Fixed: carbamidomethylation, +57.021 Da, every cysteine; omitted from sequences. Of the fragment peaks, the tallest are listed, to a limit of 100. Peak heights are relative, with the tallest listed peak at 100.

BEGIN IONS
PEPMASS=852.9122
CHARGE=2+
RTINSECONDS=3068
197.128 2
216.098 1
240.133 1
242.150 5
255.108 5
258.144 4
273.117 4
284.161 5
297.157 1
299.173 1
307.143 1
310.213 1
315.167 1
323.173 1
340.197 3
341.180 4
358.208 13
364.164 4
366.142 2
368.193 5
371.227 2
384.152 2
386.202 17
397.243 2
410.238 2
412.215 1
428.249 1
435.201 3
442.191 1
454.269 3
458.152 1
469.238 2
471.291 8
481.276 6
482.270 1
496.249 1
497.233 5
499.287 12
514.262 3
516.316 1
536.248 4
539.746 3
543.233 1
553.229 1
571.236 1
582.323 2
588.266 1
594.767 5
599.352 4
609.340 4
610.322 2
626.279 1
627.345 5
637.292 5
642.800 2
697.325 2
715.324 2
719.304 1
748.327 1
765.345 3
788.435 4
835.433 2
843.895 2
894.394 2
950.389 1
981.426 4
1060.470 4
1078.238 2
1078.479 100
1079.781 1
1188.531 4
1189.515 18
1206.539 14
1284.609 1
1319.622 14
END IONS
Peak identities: y_2 +CK (307.14) | y_3 +G (364.16) | y_4 +A (435.20) | y_5 +T (536.25) | y_6 +T (637.29) | y_7 +Q (765.35) | y_8 +E (894.39) | y_9 +S (981.43) | y_10 +P (1078.48) | y_10 2+ (539.75) | y_11 +Q (1206.54) | y_12 +L (1319.62) | b_3 +GAS (216.10) | b_4 +G (273.12) | b_5 +L (386.20) | b_6 +L (499.29) | b_7 +Q (627.35) | y_7-NH3 (748.33) | y_10-H2O (1060.47) | y_11-H2O (1188.53) | y_11-NH3 (1189.52) | y_11-H2O 2+ (594.77) | b_4-H2O (255.11) | b_5-H2O (368.19) | b_6-H2O (481.28) | b_7-H2O (609.34) | b_7-NH3 (610.32) | a_5 (358.21) | a_6 (471.29) | a_7 (599.35) | internal-SGL-H2O (240.13) | internal-LQ (242.15) | internal-SGL (258.14) | internal-SGLL (371.23) | internal-QPSE (442.19)
Possible peptides:
1. GASGLLQPSEQTTAGCK, 0.99
Modified residues: only the fixed ones; Calculated monoisotopic mass: 1703.8148 Da; Precursor error: -2.9 ppm; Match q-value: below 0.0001; Source protein: Perilipin-4 (Plin4, A0A3L7HKZ8); Taxon: Cricetulus griseus; Observed mass: 1703.810 Da

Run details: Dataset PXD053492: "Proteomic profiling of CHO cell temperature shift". Organism of origin: Cricetulus griseus. Experimental condition: strain: CHO-K1 (monoclonal antibody producing); material: cells; medium: SFM-II; treatment: 37 °C (no shift). Digestion of the proteins employed trypsin. Peptides were fragmented with HCD and the spectra were recorded on Orbitrap Eclipse.